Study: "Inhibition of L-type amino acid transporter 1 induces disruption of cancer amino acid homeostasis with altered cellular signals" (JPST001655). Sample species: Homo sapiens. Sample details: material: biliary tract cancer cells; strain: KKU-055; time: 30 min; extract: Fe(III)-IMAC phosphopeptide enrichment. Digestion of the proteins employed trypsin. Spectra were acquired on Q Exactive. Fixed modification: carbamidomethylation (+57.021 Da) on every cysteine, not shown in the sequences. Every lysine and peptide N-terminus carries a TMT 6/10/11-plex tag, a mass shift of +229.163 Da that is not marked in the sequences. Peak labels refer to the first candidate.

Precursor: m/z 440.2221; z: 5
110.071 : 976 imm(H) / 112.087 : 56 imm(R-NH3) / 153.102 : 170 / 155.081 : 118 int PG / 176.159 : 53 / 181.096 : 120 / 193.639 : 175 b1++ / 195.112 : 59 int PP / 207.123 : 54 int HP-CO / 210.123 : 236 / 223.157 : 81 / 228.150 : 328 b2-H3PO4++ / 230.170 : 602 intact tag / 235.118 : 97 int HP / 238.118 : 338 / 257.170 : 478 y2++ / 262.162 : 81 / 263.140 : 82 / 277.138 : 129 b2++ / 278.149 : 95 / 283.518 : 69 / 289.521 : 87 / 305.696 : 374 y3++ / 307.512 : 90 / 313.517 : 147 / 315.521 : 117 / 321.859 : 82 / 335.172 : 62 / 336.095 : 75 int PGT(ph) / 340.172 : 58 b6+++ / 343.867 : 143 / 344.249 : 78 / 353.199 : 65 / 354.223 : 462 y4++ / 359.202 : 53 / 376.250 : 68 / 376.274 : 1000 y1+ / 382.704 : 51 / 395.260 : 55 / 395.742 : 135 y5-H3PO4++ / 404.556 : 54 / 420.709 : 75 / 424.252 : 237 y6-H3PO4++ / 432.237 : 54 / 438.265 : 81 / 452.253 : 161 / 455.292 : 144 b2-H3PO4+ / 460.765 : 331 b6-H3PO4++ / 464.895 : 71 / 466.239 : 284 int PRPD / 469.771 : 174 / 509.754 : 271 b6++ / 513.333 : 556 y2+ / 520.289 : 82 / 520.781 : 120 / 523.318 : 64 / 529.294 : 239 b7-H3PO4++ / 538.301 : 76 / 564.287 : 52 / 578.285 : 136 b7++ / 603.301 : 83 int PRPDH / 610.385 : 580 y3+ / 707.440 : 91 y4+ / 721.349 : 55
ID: RS(ph)PRPDHPGT(ph)PPHK
Match probability: 99%
PTMs: phosphorylation on S2 and phosphorylation on T10
Monoisotopic mass: 2196.0760 Da
Precursor error: -0.9 ppm
Share of listed intensity explained: 70%
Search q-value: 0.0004
Source protein: Wee1-like protein kinase (WEE1, P30291)
Location: 164-177
Organism: Homo sapiens
Stretches of unproven order: P3-D6, P8-T10